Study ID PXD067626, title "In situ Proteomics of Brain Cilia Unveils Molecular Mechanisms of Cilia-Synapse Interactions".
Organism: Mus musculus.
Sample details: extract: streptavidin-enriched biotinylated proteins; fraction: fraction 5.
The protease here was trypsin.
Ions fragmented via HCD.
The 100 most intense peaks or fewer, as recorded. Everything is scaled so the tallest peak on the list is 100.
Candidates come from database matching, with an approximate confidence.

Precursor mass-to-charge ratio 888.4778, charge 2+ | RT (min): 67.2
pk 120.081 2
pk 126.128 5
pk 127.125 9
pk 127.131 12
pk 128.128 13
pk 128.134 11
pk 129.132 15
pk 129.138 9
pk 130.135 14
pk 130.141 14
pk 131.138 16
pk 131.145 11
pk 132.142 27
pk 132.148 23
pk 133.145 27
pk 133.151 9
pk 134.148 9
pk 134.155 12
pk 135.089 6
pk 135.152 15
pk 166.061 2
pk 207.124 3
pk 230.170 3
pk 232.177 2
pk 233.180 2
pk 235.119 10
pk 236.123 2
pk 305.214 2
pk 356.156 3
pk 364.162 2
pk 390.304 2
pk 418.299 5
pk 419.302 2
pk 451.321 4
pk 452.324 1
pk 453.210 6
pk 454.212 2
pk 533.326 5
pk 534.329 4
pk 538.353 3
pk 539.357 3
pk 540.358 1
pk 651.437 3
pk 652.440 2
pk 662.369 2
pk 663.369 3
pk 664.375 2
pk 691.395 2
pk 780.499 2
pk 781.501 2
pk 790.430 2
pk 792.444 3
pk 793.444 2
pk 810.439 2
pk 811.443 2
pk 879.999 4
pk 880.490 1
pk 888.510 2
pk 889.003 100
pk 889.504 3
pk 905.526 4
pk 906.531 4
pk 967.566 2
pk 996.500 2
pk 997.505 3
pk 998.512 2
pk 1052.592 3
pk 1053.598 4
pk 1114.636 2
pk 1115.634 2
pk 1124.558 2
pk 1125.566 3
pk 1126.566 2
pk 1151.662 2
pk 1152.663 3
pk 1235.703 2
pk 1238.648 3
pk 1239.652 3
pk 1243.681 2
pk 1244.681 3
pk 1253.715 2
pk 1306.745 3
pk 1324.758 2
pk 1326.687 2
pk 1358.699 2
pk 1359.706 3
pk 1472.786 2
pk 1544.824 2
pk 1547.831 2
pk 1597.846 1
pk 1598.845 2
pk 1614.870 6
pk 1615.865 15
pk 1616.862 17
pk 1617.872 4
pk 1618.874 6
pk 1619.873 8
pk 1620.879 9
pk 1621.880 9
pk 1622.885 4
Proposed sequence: (tmtpro)-ISGETIFVTAPHEA [confident]
PTMs: a TMTpro tag on the N-terminus
Precursor error: -0.9 ppm
Bonds covered: 8 of 13
Observed mass: 1774.941 Da
Peptide ends: one end was not made by the enzyme
Order not fixed by the main ion series: S2-E4, T9-A10, H12-A14
Identified fragments: 356.156 is y3 +HEA, 453.210 is y4 +P, 418.299 is b1 +(tmtpro)-I, 691.395 is b4 +SGE, 792.444 is b5 +T, 905.526 is b6 +I, 1052.592 is b7 +F, 1151.662 is b8 +V, 390.304 is a1, 120.081 is immonium F, 305.214 is intact tag, 126.128 is reporter, 127.125 is reporter, 127.131 is reporter, 128.128 is reporter, 128.134 is reporter, 129.132 is reporter, 129.138 is reporter, 130.135 is reporter, 130.141 is reporter, 131.138 is reporter, 131.145 is reporter, 132.142 is reporter, 132.148 is reporter, 133.145 is reporter, 133.151 is reporter, 134.148 is reporter, 134.155 is reporter, 135.152 is reporter, 419.302 is b1+i, 454.212 is y4+i, 793.444 is b5+i, 906.531 is b6+i, 1053.598 is b7+i